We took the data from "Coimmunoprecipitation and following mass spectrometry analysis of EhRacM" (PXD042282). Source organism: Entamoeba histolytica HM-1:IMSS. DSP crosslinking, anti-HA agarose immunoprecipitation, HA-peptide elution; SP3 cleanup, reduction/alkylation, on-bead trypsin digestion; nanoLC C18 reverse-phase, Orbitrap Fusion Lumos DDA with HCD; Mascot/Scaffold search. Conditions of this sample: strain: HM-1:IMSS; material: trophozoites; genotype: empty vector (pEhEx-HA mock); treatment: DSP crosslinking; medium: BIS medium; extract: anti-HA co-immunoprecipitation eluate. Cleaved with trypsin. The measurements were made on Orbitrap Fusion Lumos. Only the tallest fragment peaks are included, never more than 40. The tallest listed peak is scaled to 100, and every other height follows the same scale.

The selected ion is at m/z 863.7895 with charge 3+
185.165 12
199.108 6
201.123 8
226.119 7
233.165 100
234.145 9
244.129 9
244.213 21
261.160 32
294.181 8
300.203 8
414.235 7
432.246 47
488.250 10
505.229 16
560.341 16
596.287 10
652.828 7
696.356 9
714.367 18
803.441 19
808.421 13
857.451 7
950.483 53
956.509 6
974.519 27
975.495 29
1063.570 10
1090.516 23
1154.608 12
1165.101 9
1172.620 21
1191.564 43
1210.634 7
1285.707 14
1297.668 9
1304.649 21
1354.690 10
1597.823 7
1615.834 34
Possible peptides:
1. FIEDIDKLPTILTDGDGWKPTSK [99%]
Modifications: none | Theoretical neutral mass: 2588.3374 Da | Mass error: +3.6 ppm | Intensity explained: 75% | Protein's organism: Entamoeba histolytica | Residues whose order the peaks leave open: F1-I2, E3-D4, I5-L8, P9-T10, G15-D16, G17-W18, P20-T21, S22-K23
Interpreted peaks:
233.165,a2
432.246,y4
1191.564,y11
1615.834,y15
261.160,b2
975.495,y9
974.519,b8
1090.516,y10
1172.620,b10
1304.649,y12
803.441,y7
560.341,y5
505.229,b4
1285.707,b11
808.421,y15 2+
1154.608,b10-H2O
488.250,y9 2+
596.287,y11 2+
234.145,y2
1165.101,y21 2+
244.129,DK internal
1597.823,b14-NH3
414.235,y4-H2O
652.828,y12 2+
956.509,b8-H2O
199.108,PT internal